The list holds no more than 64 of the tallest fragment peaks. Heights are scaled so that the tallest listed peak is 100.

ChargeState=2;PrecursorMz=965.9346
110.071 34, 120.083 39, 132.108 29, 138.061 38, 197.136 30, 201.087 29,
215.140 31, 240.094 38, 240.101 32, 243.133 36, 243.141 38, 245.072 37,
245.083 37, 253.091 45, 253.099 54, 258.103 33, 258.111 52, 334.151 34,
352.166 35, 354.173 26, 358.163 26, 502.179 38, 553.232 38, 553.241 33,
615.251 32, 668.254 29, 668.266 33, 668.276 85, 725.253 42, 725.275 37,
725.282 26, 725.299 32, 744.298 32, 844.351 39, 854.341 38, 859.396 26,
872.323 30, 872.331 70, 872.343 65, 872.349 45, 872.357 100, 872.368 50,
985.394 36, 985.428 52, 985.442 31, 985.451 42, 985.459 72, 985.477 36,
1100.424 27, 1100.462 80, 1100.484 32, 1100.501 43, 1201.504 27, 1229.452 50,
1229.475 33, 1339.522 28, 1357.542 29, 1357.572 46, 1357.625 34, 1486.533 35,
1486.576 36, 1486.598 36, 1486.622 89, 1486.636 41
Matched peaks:
| m/z | ion |
|---|---|
| 253.09 | b2 +HD |
| 352.17 | b3 +V |
| 553.23 | b5 +NS |
| 668.27 | b6 +D |
| 725.28 | b7 +G |
| 872.36 | b8 +F |
| 985.44 | b9 +L |
| 1100.46 | b10 +D |
| 615.25 | b11^2 +E |
| 1357.57 | b12 +Q |
| 1486.60 | b13 +E |
| 334.15 | b3-H2O |
| 854.34 | b8-H2O |
| 844.35 | a8 |
| 358.16 | internal LDE |
| 502.18 | internal DEQE |
| 110.07 | imm H |
| 120.08 | imm F |
Peptide candidates:
#1 HDVNSDGFLDEQELEAL (confidence 98%)
Monoisotopic mass: 1929.8592 Da
Error: -2.4 ppm
Backbone bonds with an ion: 11 of 16
Source protein: Nucleobindin-2 (NUCB2, P80303)
Species: Homo sapiens
Order not shown by the fragments: H1-D2, N4-S5, L14-L17

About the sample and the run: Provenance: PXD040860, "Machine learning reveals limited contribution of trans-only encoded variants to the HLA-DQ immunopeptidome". The sample comes from Homo sapiens. Experimental condition: run type: fraction series; strain: IHW09084; material: HLA-homozygous B lymphoblastoid cells; medium: RPMI with 15% fetal bovine serum and sodium pyruvate; extract: HLA-DQ-bound peptides (SPVL3 antibody affinity eluate); fraction: RP-HPLC fraction 24. There was no protease digestion in this experiment. MS instrument: TripleTOF 5600.